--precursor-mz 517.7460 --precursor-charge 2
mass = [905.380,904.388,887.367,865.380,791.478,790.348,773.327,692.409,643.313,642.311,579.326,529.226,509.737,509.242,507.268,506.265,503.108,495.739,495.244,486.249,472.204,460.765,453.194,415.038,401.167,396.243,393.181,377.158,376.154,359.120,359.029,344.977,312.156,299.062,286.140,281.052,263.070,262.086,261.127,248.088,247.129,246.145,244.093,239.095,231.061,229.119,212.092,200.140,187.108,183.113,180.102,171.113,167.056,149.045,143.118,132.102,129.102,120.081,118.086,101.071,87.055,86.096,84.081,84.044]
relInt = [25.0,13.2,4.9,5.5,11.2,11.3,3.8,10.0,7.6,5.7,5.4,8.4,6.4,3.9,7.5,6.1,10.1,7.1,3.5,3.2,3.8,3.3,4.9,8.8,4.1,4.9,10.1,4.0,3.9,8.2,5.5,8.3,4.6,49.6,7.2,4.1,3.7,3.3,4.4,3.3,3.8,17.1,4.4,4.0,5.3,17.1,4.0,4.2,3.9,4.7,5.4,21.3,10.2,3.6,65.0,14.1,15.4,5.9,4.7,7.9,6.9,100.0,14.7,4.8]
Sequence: GLDDQLM[+15.9949]NL
Confidence: firm
Elemental formula: C42H71N11O17S | Theoretical neutral mass: 1033.4750 Da | Precursor error: +2.4 ppm | Intensity explained: 50% | Cleavages seen: 7 of 8 | Organism: Homo sapiens | Residues whose order the peaks leave open: G1-L2
Fragment assignments: 132.102 is y1+ | 246.145 is y2+ | 393.181 is y3+ | 506.265 is y4+ | 171.113 is b2+ | 286.140 is b3+ | 401.167 is b4+ | 529.226 is b5+ | 642.311 is b6+ | 229.119 is y2-NH3+ | 376.154 is y3-NH3+ | 143.118 is a2+ | 231.061 is internal-DD | 244.093 is internal-DQ | 261.127 is internal-LM[+15.9949] | 262.086 is internal-M[+15.9949]N | 359.120 is internal-DDQ | 472.204 is internal-LDDQ | 84.044 is imm. Q-NH3 | 86.096 is imm. L/I | 87.055 is imm. N | 101.071 is imm. Q

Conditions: The sample was prepared from Homo sapiens. Experimental condition: run type: fraction series; strain: SK-N-MC expressing HLA-A*02:01; material: cells; health: Ewing sarcoma; treatment: interferon gamma; dose: 100 IU/mL; time: 24 h; extract: HLA class I peptides (bb7.2 immunoprecipitation); fraction: 5. A protease was not used on the sample before the peptides were measured. Note that the data were acquired on Orbitrap Fusion with HCD fragmentation.